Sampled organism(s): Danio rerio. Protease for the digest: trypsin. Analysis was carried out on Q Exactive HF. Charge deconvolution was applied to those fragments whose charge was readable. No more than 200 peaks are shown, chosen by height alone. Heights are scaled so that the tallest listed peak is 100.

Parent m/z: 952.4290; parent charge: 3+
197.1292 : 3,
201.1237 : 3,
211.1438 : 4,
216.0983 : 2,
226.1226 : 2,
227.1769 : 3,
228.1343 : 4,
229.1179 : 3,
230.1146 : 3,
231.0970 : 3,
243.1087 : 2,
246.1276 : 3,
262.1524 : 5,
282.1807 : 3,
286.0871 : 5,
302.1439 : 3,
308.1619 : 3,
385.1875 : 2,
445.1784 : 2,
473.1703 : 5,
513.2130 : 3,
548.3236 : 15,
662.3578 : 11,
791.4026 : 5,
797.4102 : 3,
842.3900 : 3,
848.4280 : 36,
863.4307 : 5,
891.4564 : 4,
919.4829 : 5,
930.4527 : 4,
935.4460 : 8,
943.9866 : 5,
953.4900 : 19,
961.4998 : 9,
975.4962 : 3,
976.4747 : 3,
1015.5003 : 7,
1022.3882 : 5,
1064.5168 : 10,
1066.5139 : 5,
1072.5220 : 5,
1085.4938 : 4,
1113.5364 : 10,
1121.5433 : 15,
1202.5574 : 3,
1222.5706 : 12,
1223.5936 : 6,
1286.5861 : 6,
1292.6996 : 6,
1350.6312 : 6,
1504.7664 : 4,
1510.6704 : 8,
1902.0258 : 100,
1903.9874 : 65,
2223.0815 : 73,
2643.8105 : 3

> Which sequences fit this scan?
1. QNWEDSDFPILC(+57.02)QTC(+57.02)LGENPYIR [confident, 99%]

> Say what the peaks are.
243.1087 = b2; 548.3236 = y4; 662.3578 = y5; 791.4026 = y6; 848.4280 = y7; 961.4998 = y8; 1022.3882 = b8; 1121.5433 = y9; 1222.5706 = y10; 1350.6312 = y11; 1510.6704 = y12

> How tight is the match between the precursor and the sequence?
With a calculated m/z of 952.4303, the error comes to -1.4 ppm.

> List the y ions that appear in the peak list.
y4, y5, y6, y7, y8, y9, y10, y11 and y12.

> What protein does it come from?
Pre-mRNA-splicing factor RBM22 (rbm22, Q6NZZ9), residues 13 to 35.